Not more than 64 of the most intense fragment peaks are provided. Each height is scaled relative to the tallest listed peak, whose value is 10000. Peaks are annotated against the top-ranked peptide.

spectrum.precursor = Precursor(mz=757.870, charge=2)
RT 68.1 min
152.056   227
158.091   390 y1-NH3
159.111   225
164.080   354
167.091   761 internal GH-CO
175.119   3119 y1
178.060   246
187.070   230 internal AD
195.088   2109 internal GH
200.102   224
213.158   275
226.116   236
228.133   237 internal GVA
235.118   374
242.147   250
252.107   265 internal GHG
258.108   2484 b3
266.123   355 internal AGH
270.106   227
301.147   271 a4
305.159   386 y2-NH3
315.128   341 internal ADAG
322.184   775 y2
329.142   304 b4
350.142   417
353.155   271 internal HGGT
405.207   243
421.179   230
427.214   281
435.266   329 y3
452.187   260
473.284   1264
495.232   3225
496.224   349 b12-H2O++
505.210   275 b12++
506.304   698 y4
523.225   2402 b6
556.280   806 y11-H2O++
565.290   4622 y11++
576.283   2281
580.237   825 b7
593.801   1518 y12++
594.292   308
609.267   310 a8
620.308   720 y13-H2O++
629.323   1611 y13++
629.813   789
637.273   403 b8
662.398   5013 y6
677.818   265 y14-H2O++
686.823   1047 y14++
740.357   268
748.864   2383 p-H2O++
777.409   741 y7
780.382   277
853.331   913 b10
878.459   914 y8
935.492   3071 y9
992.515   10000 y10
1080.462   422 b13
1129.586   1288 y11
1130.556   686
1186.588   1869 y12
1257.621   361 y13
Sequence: AADAGHGGTDGVALFR
Est. probability: 99%
Other contenders: none
Calculated monoisotopic mass: 1513.7274 Da
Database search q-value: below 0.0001
Protein: Phosphoribosylformylglycinamidine synthase subunit PurQ (purQ, Q5LS78)
Location: 198-213
Species: Ruegeria pomeroyi
Order not shown by the fragments: G11-V12

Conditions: Organisms in this study: Alteromonas macleodii and Ruegeria pomeroyi DSS-3. Conditions of this sample: strain: DSS-3; material: cells; medium: acetate. Cleavage enzyme: trypsin. Spectra were acquired on Orbitrap Fusion.